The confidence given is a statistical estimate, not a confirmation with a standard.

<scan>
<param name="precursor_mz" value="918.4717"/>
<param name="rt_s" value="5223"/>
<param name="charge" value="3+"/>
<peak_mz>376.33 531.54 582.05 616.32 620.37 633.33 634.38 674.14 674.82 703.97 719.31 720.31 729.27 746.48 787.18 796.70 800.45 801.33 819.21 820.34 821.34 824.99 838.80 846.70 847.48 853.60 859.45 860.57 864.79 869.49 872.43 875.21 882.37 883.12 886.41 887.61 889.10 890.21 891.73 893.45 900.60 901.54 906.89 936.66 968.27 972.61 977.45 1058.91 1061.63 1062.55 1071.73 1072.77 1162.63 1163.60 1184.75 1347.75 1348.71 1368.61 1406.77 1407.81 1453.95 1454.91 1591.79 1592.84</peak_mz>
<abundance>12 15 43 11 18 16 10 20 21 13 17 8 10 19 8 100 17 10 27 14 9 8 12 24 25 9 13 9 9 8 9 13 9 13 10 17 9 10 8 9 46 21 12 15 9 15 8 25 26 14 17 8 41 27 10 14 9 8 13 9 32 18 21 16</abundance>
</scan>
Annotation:
m/z 376.33: y1
m/z 582.05: b9^2+
m/z 616.32: b4
m/z 620.37: y3
m/z 703.97: b11^2+
m/z 719.31: y4
m/z 720.31: y4 isotope
m/z 787.18: y11-18^2+
m/z 796.70: y11^2+
m/z 800.45: b6
m/z 801.33: b6 isotope
m/z 977.45: y14^2+
m/z 1061.63: b8
m/z 1062.55: b8 isotope
m/z 1162.63: b9 or y18^2+
m/z 1347.75: y9
m/z 1348.71: y9 isotope
m/z 1406.77: b11
m/z 1407.81: b11 isotope
m/z 1591.79: y11
m/z 1592.84: y11 isotope
Candidates:
1. [TMT6plex]-SLADLANFTPFPDEWTVEDK[TMT6plex] (confident, 99%)
Modifications: a TMT 6/10/11-plex tag on the N-terminus and a TMT 6/10/11-plex tag on K20
Chemical formula: C121[13C]8H191N25[15N]2O39
Calculated monoisotopic mass: 2752.4002 Da
Mass error: -2.5 ppm
Bond coverage: 8 of 19
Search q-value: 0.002
Species: Mus musculus
Precursor neutral mass: 2752.393 Da

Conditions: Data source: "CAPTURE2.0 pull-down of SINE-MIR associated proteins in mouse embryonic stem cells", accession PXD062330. Origin (species): Mus musculus. Sample conditions: strain: embryonic stem cells; material: cells; extract: CAPTURE2.0 biotin pull-down (biotinylated dCas9 with MIR-targeting sgRNAs). The digest was prepared with trypsin. Instrument: Orbitrap Eclipse (fragmentation by CID). Expect fragment mass errors of up to 0.5 m/z.